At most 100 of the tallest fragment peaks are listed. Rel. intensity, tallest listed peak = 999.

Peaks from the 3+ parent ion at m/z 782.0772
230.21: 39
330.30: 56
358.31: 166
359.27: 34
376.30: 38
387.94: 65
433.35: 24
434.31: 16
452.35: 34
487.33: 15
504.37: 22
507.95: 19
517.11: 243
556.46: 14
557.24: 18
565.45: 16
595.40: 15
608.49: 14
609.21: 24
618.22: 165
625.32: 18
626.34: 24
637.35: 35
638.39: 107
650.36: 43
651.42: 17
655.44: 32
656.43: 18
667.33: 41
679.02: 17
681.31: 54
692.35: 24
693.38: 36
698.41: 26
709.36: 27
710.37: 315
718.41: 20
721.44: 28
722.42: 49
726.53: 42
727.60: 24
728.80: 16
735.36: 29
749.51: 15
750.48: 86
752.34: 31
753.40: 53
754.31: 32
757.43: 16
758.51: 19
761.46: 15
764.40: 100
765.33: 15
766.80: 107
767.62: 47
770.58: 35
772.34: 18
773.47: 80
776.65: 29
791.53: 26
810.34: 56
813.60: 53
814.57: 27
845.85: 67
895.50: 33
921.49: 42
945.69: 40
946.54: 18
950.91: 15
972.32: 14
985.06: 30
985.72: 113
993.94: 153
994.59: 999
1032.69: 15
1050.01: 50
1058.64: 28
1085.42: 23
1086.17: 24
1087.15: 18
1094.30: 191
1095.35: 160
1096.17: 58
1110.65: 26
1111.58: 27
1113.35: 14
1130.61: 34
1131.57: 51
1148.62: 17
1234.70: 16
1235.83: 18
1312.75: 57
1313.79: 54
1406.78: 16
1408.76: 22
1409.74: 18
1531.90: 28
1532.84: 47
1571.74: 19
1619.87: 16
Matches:
  [TMT6plex]-QPTVASPAESDEENRQK[TMT6plex], probability 0.99
PTMs: a TMT 6/10/11-plex tag on the N-terminus and a TMT 6/10/11-plex tag on K17
Chemical formula: C92[13C]8H164N26[15N]2O36
Monoisotopic mass: 2343.2072 Da
Precursor mass error: +1.1 ppm
Matched intensity: 30%
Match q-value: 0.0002
From protein: DNA-binding protein SATB1 (SATB1, Q01826)
Location: 628-644
Labelled peaks: 517.11 (y6(2+)); 358.31 (b1); 618.22 (y8(2+)); 993.94 (y16(2+)); 638.39 (b4-17); 766.80 (y11(2+)); 387.94 (y4(2+)); 1312.75 (b11); 330.30 (a1); 1313.79 (b11 iso1); 813.60 (b6); 726.53 (b5); 945.69 (y15(2+)); 376.30 (y1); 1130.61 (y7-17); 359.27 (b1 iso1); 452.35 (y5(2+)); 655.44 (b4); 1531.90 (y11); 721.44 (b12(2+)); 814.57 (b6 iso1); 1110.65 (b9); 727.60 (b5 iso1); 504.37 (y2); 656.43 (b4 iso1); 1234.70 (y8)

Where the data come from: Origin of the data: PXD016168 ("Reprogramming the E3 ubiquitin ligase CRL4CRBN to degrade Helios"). The material is from Homo sapiens. The sample: run type: fraction series; strain: Jurkat; material: cells; health: T-cell acute lymphoblastic leukemia cell line; time: 4 hours; tmt channels: vehicle (DMSO) x3, ALV1 1 µM, ALV2 1 µM; fraction: 18. The protein sample was treated with trypsin for digestion. Instrument: Orbitrap Fusion Lumos; fragmentation: CID. Low-resolution MS/MS; allow 0.5 m/z on fragment masses.